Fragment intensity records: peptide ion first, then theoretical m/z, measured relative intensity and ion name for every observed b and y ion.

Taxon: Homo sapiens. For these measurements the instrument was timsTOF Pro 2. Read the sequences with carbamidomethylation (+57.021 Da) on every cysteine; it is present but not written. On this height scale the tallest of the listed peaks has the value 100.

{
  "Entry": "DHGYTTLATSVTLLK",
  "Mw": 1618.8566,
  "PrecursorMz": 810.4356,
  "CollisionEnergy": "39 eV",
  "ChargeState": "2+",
  "m_z": [253.093, 310.115, 373.281, 473.178, 573.397, 574.226, 761.477, 788.357, 832.514, 859.394, 945.598, 960.442, 1046.646, 1147.693, 1247.590, 1367.778],
  "rel": [78, 18, 48, 65, 57, 38, 51, 8, 29, 39, 47, 48, 47, 29, 100, 21],
  "ion": ["b2", "b3", "y3", "b4", "y5", "b5", "y7", "b7", "y8", "b8", "y9", "b9", "y10", "y11", "b12", "y13"]
}

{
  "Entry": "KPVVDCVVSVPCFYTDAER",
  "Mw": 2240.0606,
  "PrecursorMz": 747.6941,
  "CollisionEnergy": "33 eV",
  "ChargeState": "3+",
  "m_z": [375.199, 399.713, 424.292, 449.247, 490.226, 492.763, 531.221, 539.319, 579.748, 591.273, 629.282, 699.349, 754.337, 798.418, 897.486, 901.405, 984.518, 1061.436, 1083.587, 1158.488, 1340.670],
  "rel": [41, 39, 31, 33, 55, 44, 44, 35, 100, 39, 49, 28, 56, 32, 38, 42, 38, 21, 36, 55, 35],
  "ion": ["y3", "b7 2+", "b4", "b8 2+", "y4", "b9 2+", "y8 2+", "b5", "y9 2+", "y5", "y10 2+", "b6", "y6", "b7", "b8", "y7", "b9", "y8", "b10", "y9", "b12"]
}

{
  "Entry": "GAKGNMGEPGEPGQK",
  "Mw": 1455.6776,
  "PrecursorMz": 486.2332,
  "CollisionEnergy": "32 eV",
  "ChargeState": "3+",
  "m_z": [275.171, 280.136, 308.158, 449.717, 559.266, 563.253, 615.310, 700.335, 745.330, 898.427, 899.404],
  "rel": [79, 65, 100, 50, 71, 69, 67, 20, 65, 52, 28],
  "ion": ["y2", "b6 2+", "y6 2+", "y9 2+", "b6", "b12 2+", "y6", "y14 2+", "b8", "y9", "b10"]
}

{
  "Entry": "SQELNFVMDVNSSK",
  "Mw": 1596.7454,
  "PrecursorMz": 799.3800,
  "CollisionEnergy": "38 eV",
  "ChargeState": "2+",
  "m_z": [216.098, 321.177, 345.140, 435.220, 458.225, 534.288, 572.267, 649.315, 719.336, 780.356, 818.404, 879.424, 1026.492, 1140.535, 1253.620, 1382.662],
  "rel": [51, 45, 37, 42, 60, 36, 22, 79, 39, 100, 25, 39, 59, 38, 25, 27],
  "ion": ["b2", "y3", "b3", "y4", "b4", "y5", "b5", "y6", "b6", "y7", "b7", "y8", "y9", "y10", "y11", "y12"]
}

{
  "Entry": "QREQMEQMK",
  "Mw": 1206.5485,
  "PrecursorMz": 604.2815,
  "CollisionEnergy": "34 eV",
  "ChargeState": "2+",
  "m_z": [278.153, 406.212, 414.210, 535.254, 542.268, 673.309, 794.354, 802.351, 923.396, 930.410, 1061.450],
  "rel": [36, 44, 100, 36, 56, 46, 55, 34, 35, 43, 57],
  "ion": ["y2", "y3", "b3", "y4", "b4", "b5", "y6", "b6", "y7", "b7", "b8"]
}

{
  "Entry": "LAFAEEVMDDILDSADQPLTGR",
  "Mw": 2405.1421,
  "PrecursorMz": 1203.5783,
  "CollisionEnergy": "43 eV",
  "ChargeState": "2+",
  "m_z": [333.188, 532.277, 543.325, 661.319, 671.383, 760.388, 786.410, 857.448, 891.428, 944.480, 1006.455, 1059.506, 1172.591, 1234.566, 1347.650, 1400.702],
  "rel": [35, 24, 100, 17, 13, 12, 21, 13, 39, 28, 32, 46, 21, 40, 33, 13],
  "ion": ["y3", "b5", "y5", "b6", "y6", "b7", "y7", "y8", "b8", "y9", "b9", "y10", "y11", "b11", "b12", "y13"]
}